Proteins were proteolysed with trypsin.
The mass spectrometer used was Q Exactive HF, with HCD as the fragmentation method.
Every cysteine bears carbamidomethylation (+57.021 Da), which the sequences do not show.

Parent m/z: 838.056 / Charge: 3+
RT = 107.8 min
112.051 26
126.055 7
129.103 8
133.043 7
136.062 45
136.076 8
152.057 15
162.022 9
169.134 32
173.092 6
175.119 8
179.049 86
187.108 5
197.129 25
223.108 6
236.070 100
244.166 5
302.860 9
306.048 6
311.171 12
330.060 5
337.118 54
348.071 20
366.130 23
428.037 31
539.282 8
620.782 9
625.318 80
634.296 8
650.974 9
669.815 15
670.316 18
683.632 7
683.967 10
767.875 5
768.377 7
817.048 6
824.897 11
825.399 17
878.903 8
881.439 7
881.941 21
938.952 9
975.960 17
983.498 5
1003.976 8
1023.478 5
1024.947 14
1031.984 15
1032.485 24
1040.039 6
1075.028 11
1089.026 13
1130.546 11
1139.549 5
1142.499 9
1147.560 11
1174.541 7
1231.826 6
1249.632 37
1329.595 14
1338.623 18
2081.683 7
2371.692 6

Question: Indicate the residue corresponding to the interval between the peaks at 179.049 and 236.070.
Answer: The spacing of 57.021 matches glycine (G), whose residue mass is 57.021.

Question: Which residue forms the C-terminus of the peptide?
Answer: Cysteine, i.e. C.

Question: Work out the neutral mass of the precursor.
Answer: Neutral mass: 2511.146 Da; formula: (m/z − 1.00728) × 3.

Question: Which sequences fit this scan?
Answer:
  VPPPRS(ph)PQAQEAPVNIDEGLTGC	confident, 98%

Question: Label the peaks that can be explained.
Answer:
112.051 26 [?]
126.055 7 [?]
129.103 8 [?]
133.043 7 [imm. C(cam)]
136.062 45 [?]
136.076 8 [?]
152.057 15 [?]
162.022 9 [?]
169.134 32 [a2]
173.092 6 [?]
175.119 8 [?]
179.049 86 [y1]
187.108 5 [?]
197.129 25 [b2]
223.108 6 [?]
236.070 100 [y2]
244.166 5 [?]
302.860 9 [?]
306.048 6 [?]
311.171 12 [internal PVN]
330.060 5 [?]
337.118 54 [y3]
348.071 20 [?]
366.130 23 [?]
428.037 31 [?]
539.282 8 [internal PVNID]
620.782 9 [?]
625.318 80 [?]
634.296 8 [b11 2+]
650.974 9 [?]
669.815 15 [b12 2+]
670.316 18 [b12 2+ 13C]
683.632 7 [?]
683.967 10 [?]
767.875 5 [b14 2+]
768.377 7 [b14 2+ 13C]
817.048 6 [?]
824.897 11 [b15 2+]
825.399 17 [b15 2+ 13C]
878.903 8 [?]
881.439 7 [b16 2+]
881.941 21 [?]
938.952 9 [b17 2+]
975.960 17 [?]
983.498 5 [?]
1003.976 8 [?]
1023.478 5 [b19-NH3 2+]
1024.947 14 [?]
1031.984 15 [b19 2+]
1032.485 24 [b19 2+ 13C]
1040.039 6 [?]
1075.028 11 [?]
1089.026 13 [?]
1130.546 11 [b21-NH3 2+]
1139.549 5 [?]
1142.499 9 [?]
1147.560 11 [?]
1174.541 7 [y11]
1231.826 6 [?]
1249.632 37 [?]
1329.595 14 [?]
1338.623 18 [b12]
2081.683 7 [?]
2371.692 6 [?]

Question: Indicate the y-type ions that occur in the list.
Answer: y1, y2, y3 and y11.

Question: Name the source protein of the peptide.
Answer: Microtubule-associated protein 1A (MAP1A, P78559), residues 1064 to 1086.

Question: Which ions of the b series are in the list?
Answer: b2, b11, b12, b14, b15, b16, b17 and b19.